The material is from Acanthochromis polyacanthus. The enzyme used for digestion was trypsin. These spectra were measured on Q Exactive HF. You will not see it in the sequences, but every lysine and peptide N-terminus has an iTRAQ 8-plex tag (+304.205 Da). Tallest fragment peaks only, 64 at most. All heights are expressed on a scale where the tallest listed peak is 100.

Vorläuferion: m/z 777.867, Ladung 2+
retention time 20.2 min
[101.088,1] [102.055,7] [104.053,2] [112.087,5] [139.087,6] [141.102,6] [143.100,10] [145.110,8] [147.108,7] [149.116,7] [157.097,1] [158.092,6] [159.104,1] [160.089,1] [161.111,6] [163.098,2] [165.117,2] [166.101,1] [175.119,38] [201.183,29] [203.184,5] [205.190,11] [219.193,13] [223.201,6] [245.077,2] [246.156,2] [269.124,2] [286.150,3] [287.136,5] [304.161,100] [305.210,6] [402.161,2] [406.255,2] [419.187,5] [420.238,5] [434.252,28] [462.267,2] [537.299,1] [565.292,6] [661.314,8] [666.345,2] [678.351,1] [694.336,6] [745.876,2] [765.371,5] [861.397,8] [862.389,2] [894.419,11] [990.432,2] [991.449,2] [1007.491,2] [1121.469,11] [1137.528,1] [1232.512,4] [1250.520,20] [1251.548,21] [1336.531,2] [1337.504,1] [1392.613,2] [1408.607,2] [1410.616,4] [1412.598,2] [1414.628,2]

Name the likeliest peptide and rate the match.
EMEAELEDER [high]

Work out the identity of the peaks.
- y2, 304.161
- y1, 175.119
- b1, 434.252
- b8, 1251.548
- y9, 1121.469
- b5, 894.419
- y7, 861.397
- y5, 661.314
- E immonium, 102.055
- b2, 565.292
- y1-NH3, 158.092
- b3, 694.336
- cleaved tag, 305.210
- y3, 419.187
- b4, 765.371
- y2-NH3, 287.136
- R-NH3 immonium, 112.087
- y2-H2O, 286.150
- y8, 990.432
- a1, 406.255
- M immonium, 104.053
- y3-NH3, 402.161
- b6, 1007.491
- a3, 666.345
- internal ED, 245.077
- a2, 537.299

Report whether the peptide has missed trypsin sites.
Missed cleavages: none.

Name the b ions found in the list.
b1, b2, b3, b4, b5, b6 and b8.